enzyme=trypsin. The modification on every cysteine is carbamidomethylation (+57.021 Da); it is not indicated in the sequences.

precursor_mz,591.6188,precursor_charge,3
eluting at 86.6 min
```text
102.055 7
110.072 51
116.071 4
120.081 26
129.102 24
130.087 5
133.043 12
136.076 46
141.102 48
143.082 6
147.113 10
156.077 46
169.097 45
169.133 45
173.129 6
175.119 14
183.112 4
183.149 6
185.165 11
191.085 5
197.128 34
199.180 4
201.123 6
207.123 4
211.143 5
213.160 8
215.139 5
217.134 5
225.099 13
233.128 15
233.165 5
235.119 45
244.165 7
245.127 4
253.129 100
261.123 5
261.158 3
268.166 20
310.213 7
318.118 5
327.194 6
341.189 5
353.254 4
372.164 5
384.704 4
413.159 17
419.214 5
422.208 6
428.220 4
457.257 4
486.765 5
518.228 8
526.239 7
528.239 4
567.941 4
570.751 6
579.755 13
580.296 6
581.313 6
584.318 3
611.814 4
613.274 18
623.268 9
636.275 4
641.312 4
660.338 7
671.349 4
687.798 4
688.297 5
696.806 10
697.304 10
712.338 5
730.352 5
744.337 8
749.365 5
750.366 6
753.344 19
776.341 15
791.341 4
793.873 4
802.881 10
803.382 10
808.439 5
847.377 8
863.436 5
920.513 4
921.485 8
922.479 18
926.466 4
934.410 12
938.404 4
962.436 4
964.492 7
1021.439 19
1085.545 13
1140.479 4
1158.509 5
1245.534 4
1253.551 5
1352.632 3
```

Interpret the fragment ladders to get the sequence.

The 3+ precursor ion, m/z 591.6188, has neutral mass 1771.835 Da.

The y-ion series, read from the C-terminus, with a start of 19.018 (water plus a proton):
y1 156.077: +137.059 = H
y2 253.129: +97.052 = P
y3 413.159: +160.030 = C(+57.02)
y4 526.239: +113.080 = L/I
y5 613.274: +87.035 = S
y6 776.341: +163.067 = Y
y7 847.377: +71.036 = A
y8 934.410: +87.033 = S
y9 1021.439: +87.029 = S
y10 1158.509: +137.070 = H
y11 1245.534: +87.025 = S
Intact peptide (MH+) less the final y ion: 527.31 = an unread stretch

b series, read from the N-terminus, beginning at a proton (1.007):
b2 169.097: +168.090 = a gap that could be A + P
b3 268.166: +99.069 = V
b(n) 926.466: +658.300 = an unread stretch

The complement of y 1245.534 lies 260.15 from b 268.166: a gap that could be F + L/I

These steps get as far as [168.090]V[260.15]SHSSAYSLCPH, leaving the gaps open. Mass does not tell L from I, so L stands for either.

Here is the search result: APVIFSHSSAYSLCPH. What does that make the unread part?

AP accounts for the 168.090 gap (calc. 168.090).
IF accounts for the 260.15 gap (calc. 260.152).
The peptide's calculated mass is 1771.835 Da.

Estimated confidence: firm
Peak annotations: 110.072 -> imm(H), 120.081 -> imm(F), 133.043 -> imm(C(cam)), 136.076 -> imm(Y), 141.102 -> a2, 156.077 -> y1, 169.097 -> b2, 169.133 -> internal PV-CO, 173.129 -> internal SL-CO, 183.112 -> internal SL-H2O, 185.165 -> internal VI-CO, 197.128 -> internal PV, 201.123 -> internal SL, 213.160 -> internal VI, 225.099 -> internal SH, 233.165 -> internal IF-CO, 235.119 -> y2-H2O, 253.129 -> y2, 261.158 -> internal IF, 268.166 -> b3, 310.213 -> internal PVI, 372.164 -> internal FSH, 413.159 -> y3, 526.239 -> y4, 567.941 -> y15+++, 570.751 -> y10-H2O++, 579.755 -> y10++, 613.274 -> y5, 623.268 -> y11++, 687.798 -> y12-H2O++, 688.297 -> y12-H2O++ iso1, 696.806 -> y12++, 697.304 -> y12++ iso1, 744.337 -> y13-H2O++, 753.344 -> y13++, 776.341 -> y6, 793.873 -> y14-H2O++, 802.881 -> y14++, 803.382 -> y14++ iso1, 847.377 -> y7, 926.466 -> b9, 934.410 -> y8, 1021.439 -> y9, 1140.479 -> y10-H2O, 1158.509 -> y10, 1245.534 -> y11